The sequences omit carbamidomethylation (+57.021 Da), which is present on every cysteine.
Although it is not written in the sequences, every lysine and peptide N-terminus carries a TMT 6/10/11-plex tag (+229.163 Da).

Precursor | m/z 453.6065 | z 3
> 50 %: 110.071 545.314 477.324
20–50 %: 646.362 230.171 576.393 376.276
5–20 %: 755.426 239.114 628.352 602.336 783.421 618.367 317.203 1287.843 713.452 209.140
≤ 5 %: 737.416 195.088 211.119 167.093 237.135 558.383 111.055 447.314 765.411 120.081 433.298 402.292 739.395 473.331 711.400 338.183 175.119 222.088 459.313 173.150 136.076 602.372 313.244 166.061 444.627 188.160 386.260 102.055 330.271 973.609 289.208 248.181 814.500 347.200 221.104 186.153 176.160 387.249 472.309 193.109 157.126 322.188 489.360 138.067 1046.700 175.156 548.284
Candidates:
1. SLDTHVTK 99%
PTMs: only the fixed ones | Elemental formula: C54[13C]8H105N13[15N]2O18 | Calculated monoisotopic mass: 1357.7971 Da | Precursor error: +0.4 ppm | Cleavages seen: 6 of 7 | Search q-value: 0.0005 | Protein match: Tubulin--tyrosine ligase-like protein 12 (TTLL12, Q14166) | Organism: Homo sapiens | Order not shown by the fragments: L2-D3
Matched peaks: 110.071 = immonium H, 209.140 = HV-CO internal, 211.119 = TH-CO internal, 221.104 = TH-H2O internal, 230.171 = cleaved tag, 237.135 = HV internal, 239.114 = TH internal, 289.208 = a1, 317.203 = b1, 338.183 = THV internal, 376.276 = y1, 402.292 = a2, 459.313 = y2-H2O, 477.324 = y2, 545.314 = b3, 558.383 = y3-H2O, 576.393 = y3, 618.367 = a4, 628.352 = b4-H2O, 646.362 = b4, 713.452 = y4, 755.426 = a5, 765.411 = b5-H2O, 783.421 = b5, 814.500 = y5

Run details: Organism(s): Homo sapiens. The sample: strain: iPSC line with NKX2-1 GFP and SFTPC tdTomato reporters; material: iPSC-derived alveolar epithelial type 2 cells; genotype: doxycycline-inducible KRAS G12D in AAVS1; extract: whole proteome; tmt mix: doxycycline vs vehicle. The proteins were cleaved with trypsin. What were the spectra measured on? Q Exactive HF-X. The software merged each recognised isotope cluster into one peak at charge 1.